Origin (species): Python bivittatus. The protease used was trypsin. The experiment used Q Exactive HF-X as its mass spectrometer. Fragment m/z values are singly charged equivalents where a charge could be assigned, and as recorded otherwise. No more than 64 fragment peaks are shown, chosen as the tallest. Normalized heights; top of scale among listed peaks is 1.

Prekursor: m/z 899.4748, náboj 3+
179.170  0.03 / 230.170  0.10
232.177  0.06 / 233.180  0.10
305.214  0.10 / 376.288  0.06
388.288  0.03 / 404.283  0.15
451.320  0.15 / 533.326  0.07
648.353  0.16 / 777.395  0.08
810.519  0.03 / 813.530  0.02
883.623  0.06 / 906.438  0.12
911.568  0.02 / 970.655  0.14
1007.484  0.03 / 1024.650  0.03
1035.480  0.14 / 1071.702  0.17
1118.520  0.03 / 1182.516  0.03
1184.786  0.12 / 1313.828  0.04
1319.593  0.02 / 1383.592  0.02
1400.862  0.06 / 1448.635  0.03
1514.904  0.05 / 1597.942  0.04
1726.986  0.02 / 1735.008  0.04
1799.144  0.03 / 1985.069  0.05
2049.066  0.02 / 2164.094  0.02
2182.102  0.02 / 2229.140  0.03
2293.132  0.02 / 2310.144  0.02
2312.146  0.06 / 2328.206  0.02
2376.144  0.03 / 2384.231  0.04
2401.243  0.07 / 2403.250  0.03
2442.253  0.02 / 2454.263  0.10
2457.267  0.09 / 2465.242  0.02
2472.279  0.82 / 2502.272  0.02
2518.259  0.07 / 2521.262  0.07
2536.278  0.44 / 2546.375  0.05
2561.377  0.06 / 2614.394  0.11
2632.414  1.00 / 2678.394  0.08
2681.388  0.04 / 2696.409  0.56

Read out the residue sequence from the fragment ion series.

For precursor m/z 899.4748 and charge 3+: neutral mass 2695.403 Da.

Here is the y series, read from the C-terminus and starting from water plus a proton (19.018):
y1 451.320: +432.302 = K(+304.21)
y2 883.623: +432.303 = K(+304.21)
y3 970.655: +87.032 = S
y4 1071.702: +101.047 = T
y5 1184.786: +113.084 = L/I
y6 1313.828: +129.042 = E
y7 1400.862: +87.034 = S
y8 1514.904: +114.042 = N
y 2049.066: +534.162 = a gap, not read here
y 2164.094: +115.028 = D
y 2293.132: +129.038 = E
Gap between the last y ion and the whole peptide (MH+): 403.28 = V with the terminal +304.21

b series (read from the N-terminus; start 1.007, a proton):
b1 404.283: +403.276 = V with the terminal +304.21
b2 533.326: +129.043 = E
b3 648.353: +115.027 = D
b4 777.395: +129.042 = E
b5 906.438: +129.043 = E
b6 1035.480: +129.042 = E
b7 1182.516: +147.036 = M(+15.99)
b9 1383.592: +201.076 = possibly N + S

So the match is [TMTpro]-VEDEEEM[Oxidation]NSELTSK[TMTpro]K[TMTpro], and its mass works out to 2695.404 Da. These steps cannot tell L from I.

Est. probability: 99%
Peaks accounted for: {"tag ion": 305.214, "a(1)": 376.288, "b(1)": 404.283, "y(1)": 451.320, "b(2)": 533.326, "b(3)": 648.353, "b(4)": 777.395, "y(2)": 883.623, "b(5)": 906.438, "y(3)": 970.655, "a(6)": 1007.484, "b(6)": 1035.480, "y(4)": 1071.702, "b(7)-CH4SO": 1118.520, "b(7)": 1182.516, "y(5)": 1184.786, "y(6)": 1313.828, "b(9)-CH4SO": 1319.593, "b(9)": 1383.592, "y(7)": 1400.862, "b(10)-CH4SO": 1448.635, "y(8)": 1514.904, "y(9)-CH4SO": 1597.942, "y(10)-CH4SO": 1726.986, "y(12)-CH4SO": 1985.069, "y(12)": 2049.066, "y(13)": 2164.094, "b(14)-CH4SO": 2182.102, "y(14)-CH4SO": 2229.140, "y(14)": 2293.132, "parent": 2696.409}